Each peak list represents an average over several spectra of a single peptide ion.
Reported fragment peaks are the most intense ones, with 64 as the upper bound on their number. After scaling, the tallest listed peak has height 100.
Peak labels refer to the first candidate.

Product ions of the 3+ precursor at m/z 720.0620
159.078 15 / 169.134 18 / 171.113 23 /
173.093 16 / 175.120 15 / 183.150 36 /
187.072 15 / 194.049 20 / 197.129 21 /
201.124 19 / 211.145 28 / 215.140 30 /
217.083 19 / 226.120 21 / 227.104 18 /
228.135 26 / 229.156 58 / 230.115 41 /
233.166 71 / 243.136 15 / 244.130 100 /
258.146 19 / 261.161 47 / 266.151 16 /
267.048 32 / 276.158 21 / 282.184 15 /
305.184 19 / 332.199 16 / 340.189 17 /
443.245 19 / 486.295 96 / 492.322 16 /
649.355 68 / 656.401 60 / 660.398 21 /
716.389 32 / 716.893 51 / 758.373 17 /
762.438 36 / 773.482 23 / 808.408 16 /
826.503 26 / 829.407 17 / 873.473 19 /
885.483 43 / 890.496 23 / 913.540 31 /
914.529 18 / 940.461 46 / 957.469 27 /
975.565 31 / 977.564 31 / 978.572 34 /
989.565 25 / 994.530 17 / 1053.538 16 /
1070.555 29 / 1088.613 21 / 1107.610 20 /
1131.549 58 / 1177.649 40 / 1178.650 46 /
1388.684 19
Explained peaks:
305.184,y3 +TGK
649.355,y7
762.438,y8 +L
890.496,y9 +Q
989.565,y10 +V
173.093,b2 +AT
758.373,b7
829.407,b8 +A
957.469,b9 +Q
1070.555,b10 +I
201.124,y4-NH3 2+
873.473,y9-NH3
1053.538,b10-NH3
258.146,int(LGS)
ID: ATSELQQAQIVVQLGSSLTGK (0.99)
Molecular formula: C92H160N26O33 | Bond coverage: 10 of 20 | Order not fixed by the main ion series: A1-T2, S3-Q7, G15-L18, T19-K21

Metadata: The sample is from Escherichia coli. Fragmentation method: HCD.